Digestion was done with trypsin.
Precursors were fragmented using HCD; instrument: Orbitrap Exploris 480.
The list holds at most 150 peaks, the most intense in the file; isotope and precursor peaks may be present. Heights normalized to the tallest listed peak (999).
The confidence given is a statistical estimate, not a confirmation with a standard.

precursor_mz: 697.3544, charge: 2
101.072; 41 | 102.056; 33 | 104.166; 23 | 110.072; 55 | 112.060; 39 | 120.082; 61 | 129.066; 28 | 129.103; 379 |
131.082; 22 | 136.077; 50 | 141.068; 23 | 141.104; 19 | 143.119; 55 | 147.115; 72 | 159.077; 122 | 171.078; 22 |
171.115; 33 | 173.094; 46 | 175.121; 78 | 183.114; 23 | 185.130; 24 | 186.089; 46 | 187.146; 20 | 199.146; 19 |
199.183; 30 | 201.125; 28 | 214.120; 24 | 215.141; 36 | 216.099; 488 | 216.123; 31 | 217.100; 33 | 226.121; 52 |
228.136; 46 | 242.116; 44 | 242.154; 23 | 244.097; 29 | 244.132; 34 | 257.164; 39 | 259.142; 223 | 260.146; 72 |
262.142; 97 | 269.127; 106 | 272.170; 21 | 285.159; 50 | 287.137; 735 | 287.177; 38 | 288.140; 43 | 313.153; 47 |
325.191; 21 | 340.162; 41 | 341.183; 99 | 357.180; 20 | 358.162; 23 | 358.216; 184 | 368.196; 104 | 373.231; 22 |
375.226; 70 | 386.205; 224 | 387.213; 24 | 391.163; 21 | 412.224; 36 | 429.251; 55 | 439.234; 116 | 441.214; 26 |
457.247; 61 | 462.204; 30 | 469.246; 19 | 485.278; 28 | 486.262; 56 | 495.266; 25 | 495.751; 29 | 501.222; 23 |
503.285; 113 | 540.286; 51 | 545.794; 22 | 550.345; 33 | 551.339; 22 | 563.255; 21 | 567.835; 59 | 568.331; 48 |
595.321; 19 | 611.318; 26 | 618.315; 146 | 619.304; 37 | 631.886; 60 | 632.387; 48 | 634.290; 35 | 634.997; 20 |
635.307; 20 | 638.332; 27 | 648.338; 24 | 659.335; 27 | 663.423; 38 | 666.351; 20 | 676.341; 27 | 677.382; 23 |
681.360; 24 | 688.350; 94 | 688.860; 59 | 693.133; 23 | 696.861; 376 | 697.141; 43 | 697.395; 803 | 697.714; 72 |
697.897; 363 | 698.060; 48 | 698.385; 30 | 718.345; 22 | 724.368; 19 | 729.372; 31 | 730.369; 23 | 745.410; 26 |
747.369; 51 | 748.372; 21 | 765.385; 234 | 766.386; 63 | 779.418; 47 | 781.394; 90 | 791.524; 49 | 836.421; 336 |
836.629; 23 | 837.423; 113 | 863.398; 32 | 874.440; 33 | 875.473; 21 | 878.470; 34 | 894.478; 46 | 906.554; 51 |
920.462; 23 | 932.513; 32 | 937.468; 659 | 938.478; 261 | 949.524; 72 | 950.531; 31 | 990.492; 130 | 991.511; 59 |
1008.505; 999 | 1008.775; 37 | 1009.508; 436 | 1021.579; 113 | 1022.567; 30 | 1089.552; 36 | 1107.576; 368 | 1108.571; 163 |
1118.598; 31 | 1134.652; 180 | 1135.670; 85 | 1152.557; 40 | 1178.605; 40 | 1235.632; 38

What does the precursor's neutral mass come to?
It comes to 1392.694 Da, via (m/z − 1.00728) × 2.

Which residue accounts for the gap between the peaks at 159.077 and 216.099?
The gap comes to 57.022. The residue that fits is glycine (G), residue mass 57.021.

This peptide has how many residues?
Its length is 14 residues.

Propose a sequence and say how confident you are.
TGGAVATAFDQIDK
Confidence: 99%

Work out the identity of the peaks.
y1 +K at 147.115, y2 +D at 262.142, y3 +I at 375.226, y4 +Q at 503.285, y5 +D at 618.315, y6 +F at 765.385, y7 +A at 836.421, y8 +T at 937.468, y9 +A at 1008.505, y10 +V at 1107.576, y11 +A at 1178.605, y12 +G at 1235.632, b2 +TG at 159.077, b3 +G at 216.099, b4 +A at 287.137, b5 +V at 386.205, b6 +A at 457.247, y1-H2O at 129.103, y2-H2O at 244.132, y4-H2O at 485.278, y4-NH3 at 486.262, y6-H2O at 747.369, y9-H2O at 990.492, y9-H2O²⁺ at 495.751, b2-H2O at 141.068, b4-H2O at 269.127, b5-H2O at 368.196, b6-H2O at 439.234, b7-H2O at 540.286, b8-H2O at 611.318, a2 at 131.082, a4 at 259.142, a6 at 429.251, precursor-H2O²⁺ at 688.350, int GA at 129.066, int AV-CO at 143.119, int AV at 171.115, int AT at 173.094, int GGA at 186.089, int GAV at 228.136, int QI at 242.154, int DQ at 244.097, int GGAV at 285.159, int DQI at 357.180, int FDQ at 391.163, int AFDQ at 462.204, imm. Q at 101.072, imm. F at 120.082, b3 M+1 at 217.100, b4 M+1 at 288.140, b5 M+1 at 387.213, y6-H2O M+1 at 748.372, y6 M+1 at 766.386, y7 M+1 at 837.423, y8 M+1 at 938.478, y9 M+1 at 1009.508, y10 M+1 at 1108.571
Further peaks fit a co-eluting peptide: MKLDDKLYLVR, charge 2, m/z 697.40; its peaks: y1 at 175.121, b2 at 260.146, b3 at 373.231, y5 at 663.423, y6 at 791.524, y8 at 1021.579, y9 at 1134.652